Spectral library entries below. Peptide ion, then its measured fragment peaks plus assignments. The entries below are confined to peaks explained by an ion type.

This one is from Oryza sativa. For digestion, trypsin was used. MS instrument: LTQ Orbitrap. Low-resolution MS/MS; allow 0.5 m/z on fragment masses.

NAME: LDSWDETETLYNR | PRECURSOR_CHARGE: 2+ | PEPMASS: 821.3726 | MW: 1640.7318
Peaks
289.2 | 19 y_2
452.3 | 100 y_3
484.3 | 10 b_4-H2O
565.3 | 35 y_4
599.2 | 16 b_5-H2O
617.3 | 16 b_5
663.9 | 8 y_10^2
666.4 | 76 y_5
698.4 | 43 y_11-H2O^2
707.4 | 22 y_11^2
746.3 | 13 b_6
764.7 | 7 y_12^2
795.4 | 55 y_6
896.6 | 76 y_7
958.3 | 12 b_8-H2O
1025.6 | 46 y_8
1059.4 | 11 b_9-H2O
1122.6 | 8 y_9-H2O
1140.6 | 82 y_9
1190.4 | 33 b_10
1326.6 | 18 y_10
1335.8 | 7 b_11-H2O
ID confidence: 0.99

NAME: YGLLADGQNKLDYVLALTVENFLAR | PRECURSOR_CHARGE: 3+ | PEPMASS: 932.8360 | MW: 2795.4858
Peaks
359.3 | 3 y_3
506.3 | 7 y_4
620.4 | 7 y_5
749.5 | 19 y_6
818.3 | 4 b_8
823.5 | 3 b_15-H2O^2
832.5 | 4 b_15^2
848.5 | 12 y_7
867.7 | 14 b_16^2
915.5 | 11 b_17-H2O^2 or b_9-NH3
949.6 | 9 y_8
974.9 | 19 b_18^2
1024.8 | 3 b_19^2
1089.0 | 13 b_20^2
1145.9 | 12 b_21^2
1210.6 | 13 b_22-H2O^2
1219.5 | 23 b_22^2
1267.1 | 27 b_23-H2O^2
1276.1 | 100 b_23^2
1311.6 | 41 b_24^2
1550.7 | 4 b_14
ID confidence: 0.99

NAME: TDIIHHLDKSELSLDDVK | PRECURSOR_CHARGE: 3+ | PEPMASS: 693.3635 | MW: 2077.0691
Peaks
246.3 | 16 y_2
330.1 | 4 b_3
537.6 | 14 b_9^2
581.2 | 10 b_10^2
621.6 | 27 y_16^3
636.5 | 9 b_11-H2O^2
645.4 | 21 b_11^2
676.3 | 25 y_6
681.4 | 6 y_12^2
717.4 | 6 b_6
745.6 | 10 b_13^2
750.1 | 19 y_13^2
789.6 | 17 y_7
790.5 | 9 y_7 13C
818.7 | 31 y_14^2
830.4 | 6 b_7
859.7 | 26 b_15^2
875.0 | 15 y_15^2
901.5 | 6 y_8-NH3
908.2 | 38 b_16-H2O^2
916.9 | 100 b_16^2
931.8 | 9 y_16^2
945.6 | 13 b_8
946.5 | 6 b_8 13C
966.8 | 26 b_17^2
1005.4 | 12 y_9
1006.5 | 5 y_9 13C
1073.6 | 4 b_9
ID confidence: 0.99

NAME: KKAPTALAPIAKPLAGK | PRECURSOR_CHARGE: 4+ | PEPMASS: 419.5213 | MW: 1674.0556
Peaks
299.0 | 48 y_9^3 or b_6^2
384.2 | 41 y_12^3
447.8 | 100 y_9^2
483.4 | 60 y_10^2
485.2 | 18 y_5
540.0 | 82 y_11^2
575.4 | 40 y_12^2
ID confidence: 0.99

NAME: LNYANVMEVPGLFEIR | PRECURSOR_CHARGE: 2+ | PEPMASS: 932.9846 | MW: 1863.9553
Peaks
417.4 | 3 y_3
559.3 | 2 b_5-NH3
564.4 | 7 y_4
565.4 | 2 y_4 13C
658.3 | 10 b_6-NH3
675.2 | 6 b_6
676.3 | 1 b_6 13C
734.4 | 5 y_6
735.4 | 1 y_6 13C
789.2 | 6 b_7-NH3
806.3 | 3 b_7
831.5 | 100 y_7
832.6 | 29 y_7 13C
912.5 | 4 y_8-H2O
918.4 | 7 b_8-NH3
919.2 | 1 b_8-NH3 13C
1017.4 | 24 b_9-NH3
1018.4 | 9 b_9-NH3 13C
1034.4 | 38 b_9
1035.4 | 10 b_9 13C
1059.6 | 14 y_9
1060.6 | 5 y_9 13C
1190.6 | 27 y_10
1191.6 | 10 y_10 13C
1289.6 | 3 y_11
1290.7 | 2 y_11 13C
1301.4 | 8 b_12
1403.7 | 5 y_12
1448.5 | 4 b_13
ID confidence: 0.99

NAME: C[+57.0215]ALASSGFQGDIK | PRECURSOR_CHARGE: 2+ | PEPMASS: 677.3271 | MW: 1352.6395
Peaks
204.1 | 5 a_2
232.0 | 9 b_2
260.3 | 5 y_2
327.2 | 3 b_3-H2O
345.3 | 63 b_3
388.2 | 5 a_4
414.2 | 3 y_4-H2O
416.1 | 19 b_4
432.4 | 11 y_4
503.1 | 9 b_5
560.2 | 11 y_5
590.2 | 7 b_6
629.2 | 3 b_7-H2O
647.4 | 3 b_7
668.3 | 30 prec-H2O^2
707.3 | 9 y_6
764.2 | 28 y_7
851.4 | 45 y_8
922.2 | 9 b_9
938.4 | 100 y_9
991.4 | 4 y_10-H2O
1009.5 | 80 y_10
1076.3 | 5 b_11-H2O
1094.4 | 13 b_11
1122.6 | 35 y_11
1207.3 | 14 b_12
ID confidence: 0.99